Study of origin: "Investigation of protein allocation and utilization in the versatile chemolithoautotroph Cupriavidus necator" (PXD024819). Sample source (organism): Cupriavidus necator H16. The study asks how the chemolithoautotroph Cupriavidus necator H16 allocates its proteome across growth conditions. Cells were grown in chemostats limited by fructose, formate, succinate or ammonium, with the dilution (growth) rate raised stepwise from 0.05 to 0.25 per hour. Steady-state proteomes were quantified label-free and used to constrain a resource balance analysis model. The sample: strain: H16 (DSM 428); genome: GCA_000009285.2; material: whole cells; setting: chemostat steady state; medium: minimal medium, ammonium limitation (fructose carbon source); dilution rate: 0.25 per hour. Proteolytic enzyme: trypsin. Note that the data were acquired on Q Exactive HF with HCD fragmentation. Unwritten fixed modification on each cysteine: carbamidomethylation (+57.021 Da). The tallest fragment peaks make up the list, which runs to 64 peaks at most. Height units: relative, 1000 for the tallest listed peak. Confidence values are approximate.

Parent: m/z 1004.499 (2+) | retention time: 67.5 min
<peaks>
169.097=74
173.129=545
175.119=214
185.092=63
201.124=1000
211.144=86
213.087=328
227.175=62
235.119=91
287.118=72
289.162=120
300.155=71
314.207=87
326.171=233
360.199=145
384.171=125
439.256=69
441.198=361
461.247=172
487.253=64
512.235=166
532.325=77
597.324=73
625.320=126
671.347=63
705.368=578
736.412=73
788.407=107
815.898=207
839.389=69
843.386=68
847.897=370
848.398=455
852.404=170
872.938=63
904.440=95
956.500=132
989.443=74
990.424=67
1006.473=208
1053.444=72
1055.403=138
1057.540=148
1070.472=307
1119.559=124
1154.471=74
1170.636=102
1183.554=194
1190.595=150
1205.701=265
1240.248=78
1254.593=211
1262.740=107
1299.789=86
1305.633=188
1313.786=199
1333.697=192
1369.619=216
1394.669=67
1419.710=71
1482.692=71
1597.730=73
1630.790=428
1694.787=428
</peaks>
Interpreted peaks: y1 (175.119), y2 (289.162), y3 (360.199), y4 (461.247), y6 (705.368), y7 (852.404), y8 (1070.472), y9 (1183.554), y10 (1254.593), y11 (1369.619), y12 (1482.692), y13 (1597.730), y14 (1694.787), y14²⁺ (847.897), y15²⁺ (904.440), b2 (201.124), b3 (314.207), y7-CH4SO (788.407), y8-CH4SO (1006.473), y8-NH3 (1053.444), y9-CH4SO (1119.559), y10-CH4SO (1190.595), y14-CH4SO²⁺ (815.898), y14-NH3²⁺ (839.389), b14-H2O (1630.790), a2 (173.129), PD-CO internal (185.092), IP internal (211.144), PD internal (213.087), LDA internal (300.155), IPD internal (326.171), IPDL internal (439.256), PDLD internal (441.198), PDLDA internal (512.235), PDLDAL internal (625.320), y14²⁺+i (848.398)
Possible identities:
1) TVIPDLDALW(diox)M(ox)PFTANR, 0.90
Formula: C90H138N22O28S | Theoretical neutral mass: 2006.9772 Da | Intensity explained: 74% | Backbone bonds with an ion: 14 of 16 | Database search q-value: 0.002 | Taxon: Cupriavidus necator | Measured neutral mass: 2006.983 Da